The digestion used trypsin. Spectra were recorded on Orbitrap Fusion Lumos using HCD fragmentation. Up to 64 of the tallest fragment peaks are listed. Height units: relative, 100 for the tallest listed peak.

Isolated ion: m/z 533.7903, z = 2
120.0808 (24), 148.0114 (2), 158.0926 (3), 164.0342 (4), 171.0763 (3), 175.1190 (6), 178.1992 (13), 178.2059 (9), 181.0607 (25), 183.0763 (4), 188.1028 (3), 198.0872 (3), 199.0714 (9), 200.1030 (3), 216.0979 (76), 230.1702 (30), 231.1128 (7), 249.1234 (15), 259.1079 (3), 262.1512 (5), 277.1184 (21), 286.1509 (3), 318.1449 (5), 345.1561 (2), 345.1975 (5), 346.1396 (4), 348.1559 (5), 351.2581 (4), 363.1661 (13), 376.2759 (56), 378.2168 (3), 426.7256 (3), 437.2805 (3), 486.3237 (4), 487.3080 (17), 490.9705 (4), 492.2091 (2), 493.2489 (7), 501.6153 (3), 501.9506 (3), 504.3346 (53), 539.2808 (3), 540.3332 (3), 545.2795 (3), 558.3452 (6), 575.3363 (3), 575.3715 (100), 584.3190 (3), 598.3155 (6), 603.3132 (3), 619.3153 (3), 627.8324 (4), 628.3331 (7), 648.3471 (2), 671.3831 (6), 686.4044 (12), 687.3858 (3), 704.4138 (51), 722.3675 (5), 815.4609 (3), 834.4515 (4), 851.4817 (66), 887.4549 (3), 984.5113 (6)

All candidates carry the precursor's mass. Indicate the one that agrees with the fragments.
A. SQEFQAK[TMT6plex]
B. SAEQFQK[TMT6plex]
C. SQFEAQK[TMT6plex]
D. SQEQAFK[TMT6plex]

C, which is SQFEAQK[TMT6plex]. A count of matched b and y ions gives 5 for A, 2 for B, 8 for C and 3 for D.

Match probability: 99%
Identified fragments:
y3 575.3715
b2 216.0979
y5 851.4817
y1 376.2759
y2 504.3346
y4 704.4138
tag ion 230.1702
imm(F) 120.0808
int. FE 277.1184
y2-NH3 487.3080
int. FE-CO 249.1234
b3 363.1661
y4-H2O 686.4044
b2-NH3 199.0714
y3-NH3 558.3452
int. FEA 348.1559
b3-NH3 346.1396
y2-H2O 486.3237
y5-NH3 834.4515
b2-H2O 198.0872
int. AQ 200.1030
y4-NH3 687.3858
a2 188.1028
int. FE-H2O 259.1079
b3-H2O 345.1561
b4 492.2091